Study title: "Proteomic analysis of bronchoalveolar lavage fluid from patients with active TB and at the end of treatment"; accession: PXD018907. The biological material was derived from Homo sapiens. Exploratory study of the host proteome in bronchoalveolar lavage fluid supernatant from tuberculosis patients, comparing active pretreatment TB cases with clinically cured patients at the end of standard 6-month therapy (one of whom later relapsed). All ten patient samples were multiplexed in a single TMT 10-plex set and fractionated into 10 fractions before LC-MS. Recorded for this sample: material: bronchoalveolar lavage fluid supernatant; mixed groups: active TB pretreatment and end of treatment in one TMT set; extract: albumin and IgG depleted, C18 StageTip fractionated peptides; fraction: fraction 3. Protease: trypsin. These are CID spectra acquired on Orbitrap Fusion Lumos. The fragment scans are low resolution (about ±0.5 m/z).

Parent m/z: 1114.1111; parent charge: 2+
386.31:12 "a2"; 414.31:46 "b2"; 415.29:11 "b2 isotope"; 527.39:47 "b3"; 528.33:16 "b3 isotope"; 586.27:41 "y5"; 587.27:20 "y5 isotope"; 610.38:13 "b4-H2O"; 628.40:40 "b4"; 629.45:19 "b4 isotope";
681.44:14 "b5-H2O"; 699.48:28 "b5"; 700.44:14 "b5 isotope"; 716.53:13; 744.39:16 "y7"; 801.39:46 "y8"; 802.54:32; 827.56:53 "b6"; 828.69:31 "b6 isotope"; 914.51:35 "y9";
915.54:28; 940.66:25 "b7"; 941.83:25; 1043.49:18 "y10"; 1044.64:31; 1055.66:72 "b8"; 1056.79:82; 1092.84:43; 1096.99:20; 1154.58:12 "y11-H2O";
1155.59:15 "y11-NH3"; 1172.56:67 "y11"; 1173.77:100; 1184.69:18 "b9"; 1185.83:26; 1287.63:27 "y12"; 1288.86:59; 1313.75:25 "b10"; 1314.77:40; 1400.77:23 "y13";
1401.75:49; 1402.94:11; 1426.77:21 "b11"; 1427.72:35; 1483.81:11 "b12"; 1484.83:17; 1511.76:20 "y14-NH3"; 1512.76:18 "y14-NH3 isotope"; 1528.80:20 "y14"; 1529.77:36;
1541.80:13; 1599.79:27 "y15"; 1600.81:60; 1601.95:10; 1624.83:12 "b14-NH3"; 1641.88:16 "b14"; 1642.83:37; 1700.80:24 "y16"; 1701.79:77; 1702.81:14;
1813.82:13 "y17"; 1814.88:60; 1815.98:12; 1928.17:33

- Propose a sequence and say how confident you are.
  [TMT6plex]-AILTAQLDEELGGTPVQSR
Assignment confidence: confident

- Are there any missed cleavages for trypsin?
  No site was missed.

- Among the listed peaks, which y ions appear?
  y5, y7, y8, y9, y10, y11, y12, y13, y14, y15, y16 and y17.

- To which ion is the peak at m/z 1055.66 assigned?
  The peak at m/z 1055.66 belongs to b8, i.e. the first 8 residues (AILTAQLD), charge 1+.

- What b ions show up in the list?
  b2, b3, b4, b5, b6, b7, b8, b9, b10, b11, b12 and b14.